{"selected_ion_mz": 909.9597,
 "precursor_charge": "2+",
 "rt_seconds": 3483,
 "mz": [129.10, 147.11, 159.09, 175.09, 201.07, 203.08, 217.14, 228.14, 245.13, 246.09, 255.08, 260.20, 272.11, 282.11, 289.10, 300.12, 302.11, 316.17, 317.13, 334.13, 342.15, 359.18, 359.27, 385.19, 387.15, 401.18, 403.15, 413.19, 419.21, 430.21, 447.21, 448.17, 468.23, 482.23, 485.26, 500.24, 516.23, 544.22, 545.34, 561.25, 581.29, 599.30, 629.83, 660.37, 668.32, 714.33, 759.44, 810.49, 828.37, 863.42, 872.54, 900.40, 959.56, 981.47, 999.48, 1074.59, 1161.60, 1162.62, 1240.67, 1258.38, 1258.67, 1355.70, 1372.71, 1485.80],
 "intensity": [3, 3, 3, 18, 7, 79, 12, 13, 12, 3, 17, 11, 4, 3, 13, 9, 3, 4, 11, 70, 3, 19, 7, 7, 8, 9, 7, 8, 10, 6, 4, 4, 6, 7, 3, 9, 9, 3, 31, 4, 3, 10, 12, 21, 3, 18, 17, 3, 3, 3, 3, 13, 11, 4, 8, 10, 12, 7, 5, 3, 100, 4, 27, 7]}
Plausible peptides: {"MAMLNPSDSIVDWVLK": "99%"}
Mods: none; Calculated mass: 1817.9056 Da; Error: -0.4 ppm; Matched intensity: 74%; Backbone bonds with an ion: 13 of 15; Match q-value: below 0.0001
Assigned peaks: 129.10 (y1-H2O) | 147.11 (y1) | 159.09 (immonium W) | 175.09 (a2) | 203.08 (b2) | 217.14 (ML-CO internal) | 228.14 (LN internal) | 245.13 (ML internal) | 260.20 (y2) | 282.11 (PSD-H2O internal) | 300.12 (PSD internal) | 302.11 (DW internal) | 316.17 (AML internal) | 334.13 (b3) | 359.18 (MLN internal) | 359.27 (y3) | 387.15 (PSDS internal) | 401.18 (VDW internal) | 419.21 (a4) | 430.21 (AMLN internal) | 447.21 (b4) | 544.22 (b5-NH3) | 545.34 (y4) | 561.25 (b5) | 599.30 (PSDSIV internal) | 629.83 (y11 2+) | 660.37 (y5) | 759.44 (y6) | 959.56 (y8) | 1074.59 (y9) | 1161.60 (y10) | 1258.67 (y11) | 1372.71 (y12) | 1485.80 (y13)

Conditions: Proteins were subjected to digestion with trypsin. The spectra were recorded on Q Exactive.